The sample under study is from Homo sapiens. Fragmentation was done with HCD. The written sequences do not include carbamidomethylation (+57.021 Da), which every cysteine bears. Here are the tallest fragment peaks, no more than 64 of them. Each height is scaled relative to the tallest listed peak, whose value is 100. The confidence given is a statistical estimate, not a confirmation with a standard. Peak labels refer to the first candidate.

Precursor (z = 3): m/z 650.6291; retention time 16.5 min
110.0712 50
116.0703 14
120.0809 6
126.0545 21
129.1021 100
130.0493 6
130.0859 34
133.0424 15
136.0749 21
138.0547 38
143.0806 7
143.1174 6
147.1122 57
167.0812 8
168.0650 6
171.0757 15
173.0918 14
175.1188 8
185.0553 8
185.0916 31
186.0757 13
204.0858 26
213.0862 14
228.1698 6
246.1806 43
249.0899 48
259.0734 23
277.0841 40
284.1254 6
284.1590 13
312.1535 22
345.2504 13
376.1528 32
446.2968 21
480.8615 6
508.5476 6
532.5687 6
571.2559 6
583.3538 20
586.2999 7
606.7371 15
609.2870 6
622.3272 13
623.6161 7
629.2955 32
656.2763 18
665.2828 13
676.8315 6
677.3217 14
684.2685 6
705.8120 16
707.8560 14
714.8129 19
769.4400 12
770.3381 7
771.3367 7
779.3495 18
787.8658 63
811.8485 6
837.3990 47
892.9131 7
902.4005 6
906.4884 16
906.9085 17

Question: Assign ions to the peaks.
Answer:
110.0712 imm H
129.1021 y1-H2O
130.0859 y1-NH3
133.0424 imm C(cam)
147.1122 y1
213.0862 b2-CH4SO
228.1698 y2-H2O
246.1806 y2
249.0899 a2
259.0734 b2-H2O
277.0841 b2
312.1535 b3-CH4SO
345.2504 y3
376.1528 b3
446.2968 y4
583.3538 y5
586.2999 y9^2
629.2955 prec-CH4SO^3
684.2685 b10^2
707.8560 y11^2
769.4400 y6
779.3495 y12-NH3^2
787.8658 y12^2
837.3990 y13^2
892.9131 y14-H2O^2
906.4884 y7

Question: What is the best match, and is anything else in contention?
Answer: M(ox)EVCENHQHWHTVVK (confidence 99%)